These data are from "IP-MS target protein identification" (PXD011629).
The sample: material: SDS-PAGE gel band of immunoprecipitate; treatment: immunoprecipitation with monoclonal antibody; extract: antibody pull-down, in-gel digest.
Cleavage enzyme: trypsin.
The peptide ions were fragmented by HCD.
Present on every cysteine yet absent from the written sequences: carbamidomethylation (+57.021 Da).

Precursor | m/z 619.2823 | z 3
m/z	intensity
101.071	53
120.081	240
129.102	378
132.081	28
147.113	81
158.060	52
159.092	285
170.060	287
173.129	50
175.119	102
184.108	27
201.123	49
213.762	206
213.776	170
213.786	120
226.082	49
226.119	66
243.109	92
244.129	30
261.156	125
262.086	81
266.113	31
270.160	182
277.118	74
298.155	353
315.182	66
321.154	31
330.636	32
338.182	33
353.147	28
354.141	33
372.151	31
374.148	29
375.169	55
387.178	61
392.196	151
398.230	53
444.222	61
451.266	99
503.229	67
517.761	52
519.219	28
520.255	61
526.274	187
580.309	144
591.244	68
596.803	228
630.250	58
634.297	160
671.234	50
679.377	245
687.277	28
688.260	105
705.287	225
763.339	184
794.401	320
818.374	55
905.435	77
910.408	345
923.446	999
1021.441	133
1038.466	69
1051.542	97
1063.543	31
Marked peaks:
m/z 101.071: immonium Q
m/z 120.081: immonium F
m/z 129.102: y1-H2O+
m/z 147.113: y1+
m/z 173.129: a2+
m/z 201.123: b2+
m/z 244.129: y2-NH3+
m/z 261.156: y2+
m/z 354.141: ENQ-H2O internal
m/z 372.151: ENQ internal
m/z 374.148: NQM internal
m/z 375.169: y3-NH3+
m/z 392.196: y3+
m/z 503.229: y4-NH3+
m/z 519.219: QFEN internal
m/z 520.255: y4+
m/z 591.244: b5+
m/z 634.297: y5+
m/z 687.277: b6-H2O+
m/z 688.260: b6-NH3+
m/z 705.287: b6+
m/z 763.339: y6+
m/z 818.374: b7+
m/z 910.408: y7+
m/z 1021.441: y8-NH3+
m/z 1038.466: y8+
Leading candidate: ISENM(+15.99)NLQFENQMNK (0.99)
Modified residues: oxidation on M5